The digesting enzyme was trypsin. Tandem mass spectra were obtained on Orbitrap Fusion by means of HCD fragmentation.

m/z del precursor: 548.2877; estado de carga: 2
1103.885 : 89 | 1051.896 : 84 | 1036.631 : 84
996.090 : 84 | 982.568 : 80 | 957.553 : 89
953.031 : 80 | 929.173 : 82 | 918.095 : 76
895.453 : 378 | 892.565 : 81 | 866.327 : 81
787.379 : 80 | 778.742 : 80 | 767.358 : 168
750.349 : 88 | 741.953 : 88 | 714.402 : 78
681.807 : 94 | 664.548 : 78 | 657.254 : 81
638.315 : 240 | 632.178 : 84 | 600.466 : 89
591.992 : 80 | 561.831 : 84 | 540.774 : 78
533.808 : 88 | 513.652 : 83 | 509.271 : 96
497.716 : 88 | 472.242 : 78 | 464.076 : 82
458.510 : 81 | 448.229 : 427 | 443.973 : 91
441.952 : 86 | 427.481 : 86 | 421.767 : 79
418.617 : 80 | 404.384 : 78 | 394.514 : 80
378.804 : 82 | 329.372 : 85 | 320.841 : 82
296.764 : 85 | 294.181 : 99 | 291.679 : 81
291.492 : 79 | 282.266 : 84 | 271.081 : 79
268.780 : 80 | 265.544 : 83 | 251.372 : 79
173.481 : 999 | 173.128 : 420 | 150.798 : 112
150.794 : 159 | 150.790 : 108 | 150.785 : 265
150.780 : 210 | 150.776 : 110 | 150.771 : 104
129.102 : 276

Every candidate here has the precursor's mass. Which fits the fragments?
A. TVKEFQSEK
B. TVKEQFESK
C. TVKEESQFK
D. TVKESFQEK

Choice C, TVKEESQFK. Matched b and y fragment ions: 4 for A, 4 for B, 6 for C and 4 for D.

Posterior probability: 0.99
Interpreted peaks:
129.102  y(1)-H2O
173.128  a(2)
294.181  y(2)
448.229  y(7)²⁺
509.271  y(4)
638.315  y(5)
767.358  y(6)
895.453  y(7)